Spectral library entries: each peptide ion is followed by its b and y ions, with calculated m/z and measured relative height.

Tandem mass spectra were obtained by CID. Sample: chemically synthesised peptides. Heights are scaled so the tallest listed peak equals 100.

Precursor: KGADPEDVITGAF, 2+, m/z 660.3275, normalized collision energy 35
237.123  2 = y(2);
294.145  2 = y(3);
372.188  2 = b(4);
395.193  7 = y(4);
508.277  4 = y(5);
513.759  2 = b(10)^2;
542.269  6 = b(11)^2;
577.788  100 = b(12)^2;
598.283  1 = b(6);
607.345  2 = y(6);
713.310  2 = b(7);
812.378  7 = b(8);
925.463  17 = b(9);
948.467  3 = y(9);
1026.510  10 = b(10);
1083.532  5 = b(11);
1154.569  6 = b(12);
1191.553  3 = y(12)

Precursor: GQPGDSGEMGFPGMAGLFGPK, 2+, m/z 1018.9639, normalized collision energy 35
618.361  1 = y(6);
689.398  2 = y(7);
728.285  1 = b(8);
859.325  2 = b(9);
877.897  2 = y(18)^2;
926.424  100 = y(19)^2;
974.513  22 = y(10);
1063.415  8 = b(11);
1121.581  2 = y(11);
1178.603  6 = y(12);
1309.643  4 = y(13);
1495.707  2 = y(15);
1582.739  2 = y(16)

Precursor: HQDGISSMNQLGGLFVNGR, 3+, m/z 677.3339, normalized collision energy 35
219.590  2 = b(4)^2;
232.140  4 = y(2);
276.132  2 = b(5)^2;
296.664  2 = y(5)^2;
346.183  25 = y(3);
353.206  5 = y(6)^2;
363.164  1 = b(7)^2;
381.152  4 = b(3);
381.716  2 = y(7)^2;
410.227  2 = y(8)^2;
428.685  5 = b(8)^2;
438.173  1 = b(4);
445.252  52 = y(4);
466.769  12 = y(9)^2;
485.706  6 = b(9)^2;
530.799  14 = y(10)^2;
549.735  27 = b(10)^2;
551.257  18 = b(5);
587.820  20 = y(11)^2;
592.320  89 = y(5);
606.277  100 = b(11)^2;
634.788  27 = b(12)^2;
638.289  7 = b(6);
653.340  12 = y(12)^2;
663.299  31 = b(13)^2;
696.856  4 = y(13)^2;
705.404  14 = y(6);
719.841  87 = b(14)^2;
725.321  11 = b(7);
740.372  15 = y(14)^2;
762.426  26 = y(7);
793.375  84 = b(15)^2;
796.914  4 = y(15)^2;
819.447  89 = y(8);
825.425  5 = y(16)^2;
842.909  28 = b(16)^2;
856.362  6 = b(8);
882.939  4 = y(17)^2;
899.931  13 = b(17)^2;
928.441  12 = b(18)^2;
932.531  15 = y(9);
970.405  2 = b(9);
1060.590  5 = y(10);
1098.463  7 = b(10);
1174.633  1 = y(11);
1211.547  2 = b(11)

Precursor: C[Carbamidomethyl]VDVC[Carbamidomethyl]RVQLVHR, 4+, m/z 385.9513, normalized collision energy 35
156.593  6 = y(2)^2;
175.119  23 = y(1);
206.127  7 = y(3)^2;
218.134  1 = y(5)^3;
260.106  14 = b(2);
262.669  6 = y(4)^2;
303.191  5 = y(7)^3;
312.178  80 = y(2);
326.698  6 = y(5)^2;
356.535  14 = y(8)^3;
375.133  24 = b(3);
376.232  7 = y(6)^2;
389.557  7 = y(9)^3;
395.670  6 = b(6)^2;
411.246  33 = y(3);
427.900  92 = y(10)^3;
445.205  13 = b(7)^2;
454.283  20 = y(7)^2;
456.229  21 = b(11)^3;
460.922  26 = y(11)^3;
474.202  5 = b(4);
509.234  44 = b(8)^2;
524.330  20 = y(4);
534.298  100 = y(8)^2;
565.776  18 = b(9)^2;
583.832  8 = y(9)^2;
615.310  3 = b(10)^2;
634.232  1 = b(5);
641.346  11 = y(10)^2;
652.389  5 = y(5);
751.457  1 = y(6)

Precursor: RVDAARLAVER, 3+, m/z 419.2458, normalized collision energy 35
175.119  42 = y(1);
186.106  1 = b(3)^2;
237.637  3 = y(4)^2;
256.177  10 = b(2);
257.143  3 = b(5)^2;
294.179  2 = y(5)^2;
304.162  10 = y(2);
335.193  30 = b(6)^2;
371.204  55 = b(3);
372.230  12 = y(6)^2;
391.735  9 = b(7)^2;
403.230  23 = y(3);
407.748  65 = y(7)^2;
427.254  20 = b(8)^2;
442.241  7 = b(4);
443.267  99 = y(8)^2;
474.267  39 = y(4);
476.788  32 = b(9)^2;
500.780  100 = y(9)^2;
513.278  16 = b(5);
541.309  90 = b(10)^2;
550.315  46 = y(10)^2;
587.351  34 = y(5)

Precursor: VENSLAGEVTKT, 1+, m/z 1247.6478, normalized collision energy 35
349.208  3 = y(3);
430.193  11 = b(4);
448.277  9 = y(4);
543.277  15 = b(5);
577.319  15 = y(5);
614.314  18 = b(6);
634.341  64 = y(6);
671.336  22 = b(7);
705.378  60 = y(7);
800.378  58 = b(8);
818.462  20 = y(8);
899.447  60 = b(9);
905.494  23 = y(9);
1000.495  38 = b(10);
1019.537  100 = y(10);
1128.589  27 = b(11);
1148.579  9 = y(11)

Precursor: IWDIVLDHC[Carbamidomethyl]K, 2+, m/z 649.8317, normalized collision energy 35
300.171  20 = b(2);
307.143  13 = y(2);
386.195  4 = y(6)^2;
415.198  50 = b(3);
442.737  2 = y(7)^2;
444.202  22 = y(3);
500.250  30 = y(8)^2;
528.282  20 = b(4);
559.229  35 = y(4);
576.779  9 = b(9)^2;
593.290  48 = y(9)^2;
627.350  63 = b(5);
672.313  46 = y(5);
740.434  11 = b(6);
771.382  59 = y(6);
855.461  7 = b(7);
884.466  35 = y(7);
992.520  13 = b(8);
999.493  100 = y(8);
1152.551  7 = b(9);
1185.572  4 = y(9)

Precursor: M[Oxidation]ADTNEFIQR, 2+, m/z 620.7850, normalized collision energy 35
175.119  3 = y(1);
219.080  25 = b(2);
303.178  65 = y(2);
334.107  22 = b(3);
416.262  68 = y(3);
435.154  22 = b(4);
511.749  5 = y(8)^2;
547.267  8 = y(9)^2;
549.197  15 = b(5);
563.330  100 = y(4);
678.240  34 = b(6);
692.373  48 = y(5);
806.416  63 = y(6);
825.308  23 = b(7);
907.463  74 = y(7);
938.392  32 = b(8);
1022.490  98 = y(8);
1066.451  23 = b(9);
1093.527  14 = y(9)

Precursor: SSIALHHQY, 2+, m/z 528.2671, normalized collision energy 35
175.071  2 = b(2);
182.081  17 = y(1);
288.155  9 = b(3);
292.632  21 = y(4)^2;
310.140  8 = y(2);
349.174  2 = y(5)^2;
359.193  17 = b(4);
373.701  4 = b(7)^2;
384.693  9 = y(6)^2;
437.730  100 = b(8)^2;
441.235  43 = y(7)^2;
447.199  58 = y(3);
472.277  6 = b(5);
484.751  11 = y(8)^2;
584.258  36 = y(4);
609.336  13 = b(6);
697.342  32 = y(5);
746.394  28 = b(7);
768.379  42 = y(6);
874.453  30 = b(8);
881.463  8 = y(7)

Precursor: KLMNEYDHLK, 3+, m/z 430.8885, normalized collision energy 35
147.113  18 = y(1);
199.132  12 = y(3)^2;
242.186  12 = b(2);
244.138  6 = b(4)^2;
256.645  6 = y(4)^2;
260.197  18 = y(2);
308.660  9 = b(5)^2;
338.177  70 = y(5)^2;
373.227  9 = b(3);
397.256  21 = y(3);
402.698  9 = y(6)^2;
459.719  12 = y(7)^2;
487.270  21 = b(4);
512.283  97 = y(4);
516.234  42 = b(8)^2;
525.240  85 = y(8)^2;
572.776  45 = b(9)^2;
581.782  100 = y(9)^2;
616.312  45 = b(5);
675.346  58 = y(5);
804.389  6 = y(6);
894.403  6 = b(7);
918.432  12 = y(7)

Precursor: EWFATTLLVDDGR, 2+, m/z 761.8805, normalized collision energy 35
232.140  8 = y(2);
316.129  8 = b(2);
347.167  14 = y(3);
444.743  22 = y(8)^2;
462.194  76 = y(4);
463.198  20 = b(3);
530.785  8 = y(10)^2;
534.235  10 = b(4);
561.263  94 = y(5);
604.320  8 = y(11)^2;
635.282  10 = b(5);
674.347  100 = y(6);
697.359  16 = y(12)^2;
736.330  12 = b(6);
787.431  41 = y(7);
849.414  16 = b(7);
888.479  49 = y(8);
962.498  25 = b(8);
989.526  49 = y(9);
1060.563  25 = y(10);
1061.567  33 = b(9);
1176.594  8 = b(10);
1207.632  25 = y(11);
1291.620  4 = b(11)

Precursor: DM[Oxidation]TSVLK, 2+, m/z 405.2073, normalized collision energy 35
147.113  10 = y(1);
260.197  9 = y(2);
263.070  18 = b(2);
274.176  100 = y(5)^2;
347.694  8 = y(6)^2;
359.265  3 = y(3);
364.117  20 = b(3);
446.297  9 = y(4);
547.345  55 = y(5);
550.218  4 = b(5);
663.302  6 = b(6);
694.380  2 = y(6)